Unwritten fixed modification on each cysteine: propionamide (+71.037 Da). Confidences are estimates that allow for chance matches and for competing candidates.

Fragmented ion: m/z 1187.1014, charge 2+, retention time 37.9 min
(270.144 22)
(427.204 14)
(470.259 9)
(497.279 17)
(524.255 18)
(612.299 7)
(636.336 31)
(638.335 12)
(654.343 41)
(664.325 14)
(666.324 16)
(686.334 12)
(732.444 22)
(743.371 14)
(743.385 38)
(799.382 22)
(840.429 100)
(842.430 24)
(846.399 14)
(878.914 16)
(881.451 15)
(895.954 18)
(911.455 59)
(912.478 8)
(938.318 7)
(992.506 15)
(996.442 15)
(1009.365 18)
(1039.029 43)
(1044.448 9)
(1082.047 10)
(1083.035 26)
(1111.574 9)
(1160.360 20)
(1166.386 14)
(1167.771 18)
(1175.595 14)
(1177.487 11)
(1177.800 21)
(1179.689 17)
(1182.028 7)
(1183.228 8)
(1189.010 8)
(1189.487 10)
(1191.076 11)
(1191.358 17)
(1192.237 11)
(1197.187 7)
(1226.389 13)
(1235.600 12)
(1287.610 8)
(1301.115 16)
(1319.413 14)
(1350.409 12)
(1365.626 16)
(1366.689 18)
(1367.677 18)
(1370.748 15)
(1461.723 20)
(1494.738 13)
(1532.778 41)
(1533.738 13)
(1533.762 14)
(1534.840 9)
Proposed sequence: LPSPTSAPQQPASQ(deam)AAPPTQGQGR (0.65)
Observed mass: 2372.188 Da
Assigned peaks: {"840.429": "y8", "911.455": "y9", "654.343": "b7", "743.385": "y7", "636.336": "b7-18", "895.954": "y18^2+", "1366.689": "y14", "1533.762": "b16", "1175.595": "b12", "1494.738": "y15", "1082.047": "y22^2+", "1111.574": "y11"}

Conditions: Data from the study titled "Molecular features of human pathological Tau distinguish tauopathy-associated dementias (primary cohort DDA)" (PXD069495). Species sampled: Homo sapiens. Experimental condition: material: cerebral cortex; clinical group: chronic traumatic encephalopathy; extract: sarkosyl-insoluble fraction. The peptides come from proteins digested with trypsin. The measurements were made on timsTOF Pro.